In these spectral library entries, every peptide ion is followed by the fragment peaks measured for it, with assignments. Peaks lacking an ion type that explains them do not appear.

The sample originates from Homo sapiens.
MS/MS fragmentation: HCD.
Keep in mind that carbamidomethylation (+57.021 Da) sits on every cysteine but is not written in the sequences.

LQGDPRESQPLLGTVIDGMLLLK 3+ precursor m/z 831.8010
* Mz=101.071, h=203, id=imm. Q
* Mz=102.055, h=147, id=imm. E
* Mz=104.053, h=168, id=imm. M
* Mz=129.102, h=230, id=y1-H2O
* Mz=130.086, h=237, id=y1-NH3
* Mz=147.113, h=411, id=y1
* Mz=173.128, h=131, id=int(TV-CO)
* Mz=183.149, h=429, id=int(PL-CO)
* Mz=201.123, h=212, id=int(TV)
* Mz=211.144, h=331, id=int(PL)
* Mz=225.123, h=190, id=b2-NH3
* Mz=242.150, h=546, id=b2
* Mz=260.197, h=282, id=y2
* Mz=373.280, h=159, id=y3
* Mz=414.200, h=186, id=b4
* Mz=497.240, h=136, id=b9-H2O++
* Mz=497.741, h=151, id=b9-H2O++ 13C
* Mz=498.233, h=130, id=int(DPRE)
* Mz=506.246, h=469, id=b9++
* Mz=545.765, h=133, id=b10-H2O++
* Mz=546.263, h=138, id=b10-NH3++
* Mz=554.771, h=509, id=b10++
* Mz=598.295, h=585, id=int(PRESQ)
* Mz=611.313, h=507, id=b11++
* Mz=667.857, h=211, id=b12++
* Mz=674.426, h=396, id=y6
* Mz=737.883, h=156, id=b14-H2O++
* Mz=789.455, h=441, id=y7
* Mz=902.538, h=970, id=y8
* Mz=983.487, h=128, id=a9
* Mz=1001.614, h=253, id=y9
* Mz=1011.486, h=999, id=b9
* Mz=1040.592, h=240, id=y19++
* Mz=1041.096, h=480, id=y19++ 13C
* Mz=1102.657, h=201, id=y10
* Mz=1159.675, h=858, id=y11
* Mz=1193.626, h=131, id=a11
* Mz=1221.623, h=260, id=b11
* Mz=1272.762, h=350, id=y12
Confidence: high, 99%

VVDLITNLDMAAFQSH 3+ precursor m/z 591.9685
* Mz=101.071, h=219, id=imm. Q
* Mz=104.053, h=479, id=imm. M
* Mz=110.072, h=430, id=imm. H
* Mz=120.081, h=999, id=imm. F
* Mz=156.077, h=743, id=y1
* Mz=171.149, h=775, id=a2
* Mz=197.128, h=159, id=int(IT-H2O)
* Mz=198.088, h=188, id=int(TN-H2O)
* Mz=199.145, h=405, id=b2
* Mz=199.181, h=393, id=int(LI-CO)
* Mz=200.140, h=185, id=int(NL-CO)
* Mz=201.123, h=443, id=int(DL-CO)
* Mz=215.139, h=150, id=int(IT)
* Mz=216.098, h=272, id=int(TN)
* Mz=225.099, h=249, id=y2-H2O
* Mz=227.176, h=209, id=int(LI)
* Mz=228.134, h=187, id=int(NL)
* Mz=229.118, h=357, id=int(DL)
* Mz=243.109, h=712, id=y2
* Mz=276.134, h=126, id=int(FQ)
* Mz=314.172, h=501, id=b3
* Mz=329.182, h=126, id=int(ITN)
* Mz=342.203, h=182, id=int(DLI)
* Mz=353.155, h=171, id=y3-H2O
* Mz=354.140, h=207, id=y3-NH3
* Mz=371.167, h=237, id=y3
* Mz=399.260, h=201, id=a4
* Mz=427.254, h=374, id=b4
* Mz=441.272, h=218, id=int(VDLI)
* Mz=444.206, h=171, id=int(TNLD)
* Mz=518.235, h=632, id=y4
* Mz=540.340, h=219, id=b5
* Mz=589.273, h=792, id=y5
* Mz=660.306, h=453, id=y6
* Mz=791.348, h=301, id=y7
* Mz=906.382, h=271, id=y8
* Mz=983.535, h=135, id=b9
Confidence: high, 99%